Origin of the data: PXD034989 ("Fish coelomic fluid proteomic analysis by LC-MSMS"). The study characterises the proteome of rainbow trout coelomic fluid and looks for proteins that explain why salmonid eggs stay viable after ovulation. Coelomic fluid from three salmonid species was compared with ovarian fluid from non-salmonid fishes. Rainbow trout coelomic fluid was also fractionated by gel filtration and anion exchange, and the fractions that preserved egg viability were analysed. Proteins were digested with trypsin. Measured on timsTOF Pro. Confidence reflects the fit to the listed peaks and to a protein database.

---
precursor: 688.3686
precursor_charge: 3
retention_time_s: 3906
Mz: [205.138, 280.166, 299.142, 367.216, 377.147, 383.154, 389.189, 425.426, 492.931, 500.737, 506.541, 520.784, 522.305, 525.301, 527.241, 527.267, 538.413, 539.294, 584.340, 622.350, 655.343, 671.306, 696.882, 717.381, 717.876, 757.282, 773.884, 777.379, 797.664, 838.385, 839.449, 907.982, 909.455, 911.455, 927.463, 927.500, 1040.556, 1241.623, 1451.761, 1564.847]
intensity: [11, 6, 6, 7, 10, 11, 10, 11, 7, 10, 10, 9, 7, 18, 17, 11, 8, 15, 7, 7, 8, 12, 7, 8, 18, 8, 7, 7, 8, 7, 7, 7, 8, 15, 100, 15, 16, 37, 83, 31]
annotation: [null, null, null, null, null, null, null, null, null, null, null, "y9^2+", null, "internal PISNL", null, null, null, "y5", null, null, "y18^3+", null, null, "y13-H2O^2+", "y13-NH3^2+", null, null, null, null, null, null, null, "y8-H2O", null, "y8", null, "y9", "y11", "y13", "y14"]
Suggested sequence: VNGVEIPISNLPYQHPTGK
P(correct): 90%
Mods: none; Elemental formula: C93H147N25O28; Explained intensity: 58%; Cleavages seen: 7 of 18; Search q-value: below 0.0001